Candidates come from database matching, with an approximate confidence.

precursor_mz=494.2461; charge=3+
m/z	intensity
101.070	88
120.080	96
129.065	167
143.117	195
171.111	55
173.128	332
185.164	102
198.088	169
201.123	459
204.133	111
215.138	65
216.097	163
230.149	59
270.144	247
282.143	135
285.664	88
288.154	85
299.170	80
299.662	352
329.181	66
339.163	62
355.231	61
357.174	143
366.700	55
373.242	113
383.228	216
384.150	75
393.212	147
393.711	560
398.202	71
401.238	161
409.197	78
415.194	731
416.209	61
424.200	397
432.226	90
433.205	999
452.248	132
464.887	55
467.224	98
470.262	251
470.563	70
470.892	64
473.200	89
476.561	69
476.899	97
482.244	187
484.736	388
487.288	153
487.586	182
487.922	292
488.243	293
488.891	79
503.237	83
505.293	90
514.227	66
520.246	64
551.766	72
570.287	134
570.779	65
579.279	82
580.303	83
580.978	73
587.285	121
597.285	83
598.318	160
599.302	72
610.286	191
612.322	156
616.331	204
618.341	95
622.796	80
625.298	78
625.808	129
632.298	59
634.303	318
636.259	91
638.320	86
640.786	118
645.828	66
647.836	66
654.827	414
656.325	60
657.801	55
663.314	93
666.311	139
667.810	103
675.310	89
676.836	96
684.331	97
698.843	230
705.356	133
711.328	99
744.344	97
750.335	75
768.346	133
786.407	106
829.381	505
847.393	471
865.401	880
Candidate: ISSISQPGNDFSTK
Assignment confidence: very strong
Precursor mass error: -2.7 ppm
Bond coverage: 7 of 13
Residues whose order the peaks leave open: I1-S2, S5-Q6, D10-K14
Ion assignments:
ion	m/z
y5	597.285
y6	711.328
y7	768.346
y8	865.401
y8++	433.205
b2	201.123
b3	288.154
b4	401.238
b6	616.331
y2-H2O	230.149
y5-H2O	579.279
y7-H2O	750.335
y8-H2O	847.393
y8-H2O++	424.200
y12-NH3++	632.298
b3-H2O	270.144
b4-H2O	383.228
b5-H2O	470.262
b6-H2O	598.318
b6-NH3	599.302
a2	173.128
a4	373.242
p-H2O+++	488.243
int(ISQ)	329.181
int(PGND)	384.150
imm Q	101.070
imm F	120.080

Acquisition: Sample details: run type: standard. Which fragmentation method? HCD. The sample consists of synthetic peptides.